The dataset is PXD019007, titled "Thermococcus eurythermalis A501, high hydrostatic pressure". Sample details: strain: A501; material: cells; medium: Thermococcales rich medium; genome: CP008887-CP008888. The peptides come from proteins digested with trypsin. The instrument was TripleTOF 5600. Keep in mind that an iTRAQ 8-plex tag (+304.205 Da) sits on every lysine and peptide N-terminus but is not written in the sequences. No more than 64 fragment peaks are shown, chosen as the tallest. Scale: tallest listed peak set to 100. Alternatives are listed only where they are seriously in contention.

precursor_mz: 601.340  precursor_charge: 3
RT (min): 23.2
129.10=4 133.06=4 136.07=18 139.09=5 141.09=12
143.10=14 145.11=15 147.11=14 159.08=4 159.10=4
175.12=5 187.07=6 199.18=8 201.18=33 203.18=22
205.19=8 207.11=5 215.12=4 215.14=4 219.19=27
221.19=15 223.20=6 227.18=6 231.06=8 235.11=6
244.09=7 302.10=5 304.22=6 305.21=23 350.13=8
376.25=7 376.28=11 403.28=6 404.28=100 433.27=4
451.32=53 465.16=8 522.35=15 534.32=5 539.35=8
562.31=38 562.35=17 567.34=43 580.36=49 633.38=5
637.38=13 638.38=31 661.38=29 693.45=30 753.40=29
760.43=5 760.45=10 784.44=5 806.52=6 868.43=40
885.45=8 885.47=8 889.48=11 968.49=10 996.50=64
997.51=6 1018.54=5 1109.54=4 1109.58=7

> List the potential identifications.
VYADDQLIEK
Conf.: very high

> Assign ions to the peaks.
imm. Y at 136.07, int AD-CO at 159.08, int AD at 187.07, int LI-CO at 199.18, int YA-CO at 207.11, int LI at 227.18, int DD at 231.06, int YA at 235.11, int DQ at 244.09, int ADD at 302.10, intact tag at 305.21, int YAD at 350.13, a1+ at 376.28, b1+ at 404.28, y1+ at 451.32, int YADD at 465.16, a2+ at 539.35, y2-H2O+ at 562.35, b2+ at 567.34, y2+ at 580.36, b3+ at 638.38, y3+ at 693.45, b4+ at 753.40, y4+ at 806.52, b5+ at 868.43, a6+ at 968.49, b6+ at 996.50, b7+ at 1109.58

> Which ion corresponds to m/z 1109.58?
m/z 1109.58 is assigned as b7+, that is, the first 7 residues (VYADDQL), charge 1+.